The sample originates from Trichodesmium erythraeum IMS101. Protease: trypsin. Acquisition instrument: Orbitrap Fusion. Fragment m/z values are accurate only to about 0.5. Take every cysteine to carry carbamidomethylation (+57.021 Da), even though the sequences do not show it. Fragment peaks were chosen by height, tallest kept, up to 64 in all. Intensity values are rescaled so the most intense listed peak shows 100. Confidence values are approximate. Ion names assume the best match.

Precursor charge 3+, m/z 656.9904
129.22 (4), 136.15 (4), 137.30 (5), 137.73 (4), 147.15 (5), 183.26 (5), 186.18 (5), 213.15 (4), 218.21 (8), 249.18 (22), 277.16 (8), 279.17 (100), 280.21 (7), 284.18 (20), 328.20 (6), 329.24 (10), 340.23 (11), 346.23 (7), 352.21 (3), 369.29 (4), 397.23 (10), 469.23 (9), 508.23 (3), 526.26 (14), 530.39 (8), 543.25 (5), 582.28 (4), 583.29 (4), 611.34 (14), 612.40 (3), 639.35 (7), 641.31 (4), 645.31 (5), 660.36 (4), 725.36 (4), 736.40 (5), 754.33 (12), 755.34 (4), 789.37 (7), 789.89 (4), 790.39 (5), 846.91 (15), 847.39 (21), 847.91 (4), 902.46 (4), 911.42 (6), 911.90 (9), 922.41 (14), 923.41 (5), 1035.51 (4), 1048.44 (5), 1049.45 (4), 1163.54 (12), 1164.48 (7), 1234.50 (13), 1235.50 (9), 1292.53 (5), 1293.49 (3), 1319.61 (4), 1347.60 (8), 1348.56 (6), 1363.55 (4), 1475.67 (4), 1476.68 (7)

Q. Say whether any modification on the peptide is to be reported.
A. None to report.

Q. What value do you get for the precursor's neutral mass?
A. From (m/z − 1.00728) × 3 we get 1967.949 Da.

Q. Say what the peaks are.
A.
mz,ion
249.18,a2
847.39,y14++
526.26,y9++
329.24,y3-NH3
530.39,y5
218.21,y2
277.16,b2
789.37,y13++
346.23,y3
911.42,y15++
328.20,y3-H2O
1048.44,b8
645.31,y6
147.15,y1
129.22,y1-H2O
1319.61,y11
136.15,imm(Y)
660.36,y11++
1049.45,b8 isotope

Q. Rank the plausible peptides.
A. FEDEEIREYLDAIQAK - 0.99

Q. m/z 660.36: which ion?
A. Peak at m/z 660.36, assigned y11++: the last 11 residues (IREYLDAIQAK), charge 2+.

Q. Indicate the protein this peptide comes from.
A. Carbamoyltransferase (Tery_1703, Q114V6), residues 413 to 428.

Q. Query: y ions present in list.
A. y1, y2, y3, y5, y6, y9, y11, y13, y14 and y15.

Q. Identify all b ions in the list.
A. b2 and b8.